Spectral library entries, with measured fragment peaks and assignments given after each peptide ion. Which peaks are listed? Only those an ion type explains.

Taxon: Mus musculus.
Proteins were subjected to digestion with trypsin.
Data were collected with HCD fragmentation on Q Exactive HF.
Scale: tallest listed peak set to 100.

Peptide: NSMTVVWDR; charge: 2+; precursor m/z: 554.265
mass_to_charge = 159.091 | intensity = 31 | ion = immonium W,
mass_to_charge = 174.087 | intensity = 42 | ion = a2,
mass_to_charge = 175.118 | intensity = 73 | ion = y1,
mass_to_charge = 184.071 | intensity = 17 | ion = b2-H2O,
mass_to_charge = 202.081 | intensity = 47 | ion = b2,
mass_to_charge = 333.121 | intensity = 16 | ion = b3,
mass_to_charge = 416.156 | intensity = 12 | ion = b4-H2O,
mass_to_charge = 459.196 | intensity = 11 | ion = y3-NH3,
mass_to_charge = 476.221 | intensity = 26 | ion = y3,
mass_to_charge = 575.292 | intensity = 63 | ion = y4,
mass_to_charge = 674.360 | intensity = 45 | ion = y5,
mass_to_charge = 775.407 | intensity = 100 | ion = y6,
mass_to_charge = 906.447 | intensity = 42 | ion = y7
Match confidence: 0.99

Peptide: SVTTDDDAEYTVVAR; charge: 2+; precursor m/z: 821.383
mass_to_charge = 136.075 | intensity = 15 | ion = immonium Y,
mass_to_charge = 159.112 | intensity = 100 | ion = a2,
mass_to_charge = 175.107 | intensity = 23 | ion = internal-TT-CO,
mass_to_charge = 175.118 | intensity = 31 | ion = y1,
mass_to_charge = 185.091 | intensity = 43 | ion = internal-TT-H2O,
mass_to_charge = 187.107 | intensity = 75 | ion = b2,
mass_to_charge = 203.101 | intensity = 37 | ion = internal-TT,
mass_to_charge = 246.154 | intensity = 25 | ion = y2,
mass_to_charge = 270.143 | intensity = 14 | ion = b3-H2O,
mass_to_charge = 288.153 | intensity = 23 | ion = b3,
mass_to_charge = 345.222 | intensity = 20 | ion = y3,
mass_to_charge = 371.191 | intensity = 14 | ion = b4-H2O,
mass_to_charge = 433.156 | intensity = 11 | ion = internal-TTDD,
mass_to_charge = 444.291 | intensity = 11 | ion = y4,
mass_to_charge = 463.256 | intensity = 11 | ion = internal-YTVV,
mass_to_charge = 545.339 | intensity = 39 | ion = y5,
mass_to_charge = 708.401 | intensity = 57 | ion = y6,
mass_to_charge = 837.441 | intensity = 49 | ion = y7,
mass_to_charge = 908.478 | intensity = 51 | ion = y8,
mass_to_charge = 1023.508 | intensity = 37 | ion = y9,
mass_to_charge = 1138.532 | intensity = 56 | ion = y10,
mass_to_charge = 1253.559 | intensity = 69 | ion = y11,
mass_to_charge = 1354.605 | intensity = 44 | ion = y12,
mass_to_charge = 1455.654 | intensity = 37 | ion = y13
Match confidence: 0.99